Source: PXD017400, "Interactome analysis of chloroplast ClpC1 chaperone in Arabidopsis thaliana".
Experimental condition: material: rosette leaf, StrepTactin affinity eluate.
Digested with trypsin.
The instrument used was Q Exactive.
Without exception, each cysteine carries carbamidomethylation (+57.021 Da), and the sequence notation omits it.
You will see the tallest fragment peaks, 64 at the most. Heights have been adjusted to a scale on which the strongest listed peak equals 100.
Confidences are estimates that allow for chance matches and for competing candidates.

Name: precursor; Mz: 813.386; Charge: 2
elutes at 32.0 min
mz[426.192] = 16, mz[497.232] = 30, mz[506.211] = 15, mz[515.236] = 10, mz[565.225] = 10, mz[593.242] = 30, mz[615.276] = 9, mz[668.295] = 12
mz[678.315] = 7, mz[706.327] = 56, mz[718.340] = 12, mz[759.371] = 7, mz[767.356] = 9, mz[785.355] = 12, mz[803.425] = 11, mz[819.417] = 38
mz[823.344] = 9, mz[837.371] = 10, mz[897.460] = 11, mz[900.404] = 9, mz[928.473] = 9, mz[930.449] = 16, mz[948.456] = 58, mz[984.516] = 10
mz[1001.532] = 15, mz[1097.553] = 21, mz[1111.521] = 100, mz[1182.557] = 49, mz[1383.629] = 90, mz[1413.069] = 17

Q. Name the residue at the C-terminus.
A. That is lysine (K).

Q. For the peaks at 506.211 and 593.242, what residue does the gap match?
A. Subtraction gives 87.031, which matches the residue mass of serine (S) (87.032).

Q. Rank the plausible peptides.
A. EISNAYEILSDDEK
P(correct): 0.99

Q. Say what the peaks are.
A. 497.232 -> b5-H2O, 506.211 -> y4, 593.242 -> y5, 678.315 -> b6, 706.327 -> y6, 819.417 -> y7, 930.449 -> y8-H2O, 948.456 -> y8, 1111.521 -> y9, 1182.557 -> y10, 1383.629 -> y12

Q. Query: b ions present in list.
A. b6.

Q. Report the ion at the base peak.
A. m/z 1111.521 is y9: the last 9 residues (YEILSDDEK), charge 1+.

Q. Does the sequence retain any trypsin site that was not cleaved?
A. No missed cleavages.

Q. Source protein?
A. Uncharacterized protein (C24_LOCUS20762, A0A5S9Y0X2), residues 147 to 160; it is shared, with other genes numbering 5.